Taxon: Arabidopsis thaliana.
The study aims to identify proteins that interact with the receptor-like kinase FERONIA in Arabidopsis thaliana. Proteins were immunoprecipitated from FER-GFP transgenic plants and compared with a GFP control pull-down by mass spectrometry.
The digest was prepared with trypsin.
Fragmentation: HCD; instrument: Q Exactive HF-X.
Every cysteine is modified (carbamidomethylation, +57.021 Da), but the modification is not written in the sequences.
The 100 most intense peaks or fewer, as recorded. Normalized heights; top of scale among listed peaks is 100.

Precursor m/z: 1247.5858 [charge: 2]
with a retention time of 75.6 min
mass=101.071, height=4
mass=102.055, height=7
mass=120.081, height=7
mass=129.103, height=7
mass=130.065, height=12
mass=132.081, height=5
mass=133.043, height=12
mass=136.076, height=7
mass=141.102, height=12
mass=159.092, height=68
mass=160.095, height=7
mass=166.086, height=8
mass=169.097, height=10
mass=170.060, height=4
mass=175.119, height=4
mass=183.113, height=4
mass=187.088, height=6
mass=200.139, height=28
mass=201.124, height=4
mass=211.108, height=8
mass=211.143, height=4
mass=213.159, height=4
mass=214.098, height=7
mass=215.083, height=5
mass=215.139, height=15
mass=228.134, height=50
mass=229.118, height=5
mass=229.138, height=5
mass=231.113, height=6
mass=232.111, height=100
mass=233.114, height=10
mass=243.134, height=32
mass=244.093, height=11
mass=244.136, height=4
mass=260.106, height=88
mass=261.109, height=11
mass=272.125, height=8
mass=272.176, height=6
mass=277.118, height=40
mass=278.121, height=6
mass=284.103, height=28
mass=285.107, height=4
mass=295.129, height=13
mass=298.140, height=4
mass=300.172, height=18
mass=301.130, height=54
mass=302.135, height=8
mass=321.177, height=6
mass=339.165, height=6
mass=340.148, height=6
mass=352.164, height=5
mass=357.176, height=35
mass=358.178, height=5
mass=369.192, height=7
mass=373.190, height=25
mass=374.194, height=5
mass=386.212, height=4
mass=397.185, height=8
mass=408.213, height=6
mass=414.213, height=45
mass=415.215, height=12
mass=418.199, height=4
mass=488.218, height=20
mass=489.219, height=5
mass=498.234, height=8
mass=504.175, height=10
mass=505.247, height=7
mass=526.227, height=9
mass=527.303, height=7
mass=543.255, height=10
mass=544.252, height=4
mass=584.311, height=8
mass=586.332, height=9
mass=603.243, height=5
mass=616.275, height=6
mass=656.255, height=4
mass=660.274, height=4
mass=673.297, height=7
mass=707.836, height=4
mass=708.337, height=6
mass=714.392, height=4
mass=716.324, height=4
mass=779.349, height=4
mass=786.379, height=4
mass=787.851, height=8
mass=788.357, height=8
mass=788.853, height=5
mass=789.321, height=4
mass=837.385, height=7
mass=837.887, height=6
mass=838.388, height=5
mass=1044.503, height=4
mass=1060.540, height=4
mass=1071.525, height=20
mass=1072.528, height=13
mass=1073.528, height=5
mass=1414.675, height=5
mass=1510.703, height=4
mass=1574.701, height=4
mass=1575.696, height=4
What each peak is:
Q immonium	101.071
E immonium	102.055
F immonium	120.081
a(1)	133.043
W immonium	159.092
W immonium isotope	160.095
y(1)	166.086
int(NL-CO)	200.139
int(LD-CO)	201.124
int(VL)	213.159
int(IE-CO)	215.139
int(NL)	228.134
int(LD)	229.118
int(NL) isotope	229.138
a(2)	232.111
a(2) isotope	233.114
int(IE)	243.134
int(DQ)	244.093
int(IE) isotope	244.136
b(2)	260.106
b(2) isotope	261.109
int(GDV)	272.125
int(LW-CO)	272.176
y(2)-H2O	277.118
y(2)-H2O isotope	278.121
y(2)	295.129
int(LW)	300.172
int(WN)	301.130
int(WN) isotope	302.135
int(LDQ)	357.176
int(LDQ) isotope	358.178
b(3)	373.190
b(3) isotope	374.194
y(3)	408.213
int(LWN)	414.213
int(LWN) isotope	415.215
b(4)	488.218
b(4) isotope	489.219
int(PSM[+15.9949]GD)	504.175
int(WNLE)	543.255
int(PSM[+15.9949]GDV)	603.243
b(5)	616.275
b(6)	673.297
y(5)	708.337
b(7)	786.379
b(14)^2+	787.851
b(14)^2+ isotope	788.357
b(14)^2+ 2nd isotope	788.853
b(15)^2+	837.385
b(15)^2+ isotope	837.887
b(15)^2+ 2nd isotope	838.388
b(9)	1071.525
b(9) isotope	1072.528
b(9) 2nd isotope	1073.528
b(14)-CH4SO	1510.703
b(14)	1574.701
b(14) isotope	1575.696
Leading candidate: CVLDQGIERPSM[+15.9949]GDVLWNLEF
Est. probability: 98%
Mods: oxidation on M12 | Molecular formula: C109H168N28O35S2 | Mass error: -3.9 ppm | Bonds covered: 13 of 20 | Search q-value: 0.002 | Observed mass: 2493.157 Da